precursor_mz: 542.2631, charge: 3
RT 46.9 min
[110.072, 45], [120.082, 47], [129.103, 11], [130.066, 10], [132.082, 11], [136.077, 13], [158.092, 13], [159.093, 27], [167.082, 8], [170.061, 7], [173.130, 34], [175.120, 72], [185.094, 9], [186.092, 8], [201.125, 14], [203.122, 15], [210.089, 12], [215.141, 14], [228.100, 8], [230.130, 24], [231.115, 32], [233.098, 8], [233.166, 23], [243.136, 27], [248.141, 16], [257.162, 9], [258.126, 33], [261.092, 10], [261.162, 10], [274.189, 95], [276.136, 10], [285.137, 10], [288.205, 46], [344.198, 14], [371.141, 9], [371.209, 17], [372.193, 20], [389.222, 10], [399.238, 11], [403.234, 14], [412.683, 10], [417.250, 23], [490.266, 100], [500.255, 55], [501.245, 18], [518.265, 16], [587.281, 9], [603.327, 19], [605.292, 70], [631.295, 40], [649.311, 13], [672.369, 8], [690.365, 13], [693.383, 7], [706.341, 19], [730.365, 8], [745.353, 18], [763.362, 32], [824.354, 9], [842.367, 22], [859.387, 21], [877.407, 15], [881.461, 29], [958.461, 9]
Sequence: QFIEMVNGTDSEVR
Est. probability: 99%
Chemical formula: C68H109N19O25S | Calculated mass: 1623.7563 Da | Matched intensity: 60% | Protein: Ran-binding protein 9 (RANBP9, Q96S59) | Residues: 448-461 | Order not fixed by the main ion series: Q1-F2
Peak annotations: 175.12 y1; 274.19 y2; 403.23 y3; 490.27 y4; 605.29 y5; 706.34 y6; 763.36 y7; 877.41 y8; 276.14 b2; 389.22 b3; 518.27 b4; 649.31 b5; 158.09 y1-NH3; 257.16 y2-NH3; 587.28 y5-H2O; 745.35 y7-H2O; 958.46 y9-H2O; 258.13 b2-H2O; 371.21 b3-H2O; 372.19 b3-NH3; 500.26 b4-H2O; 631.30 b5-H2O; 730.37 b6-H2O; 248.14 a2; 215.14 internal-IE-CO; 233.10 internal-EM-CO; 233.17 internal-FI-CO; 243.14 internal-IE; 261.09 internal-EM; 261.16 internal-FI; 120.08 F immonium

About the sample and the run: Material from Homo sapiens was analysed. Cleaved with trypsin. MS2 fragmentation method: HCD.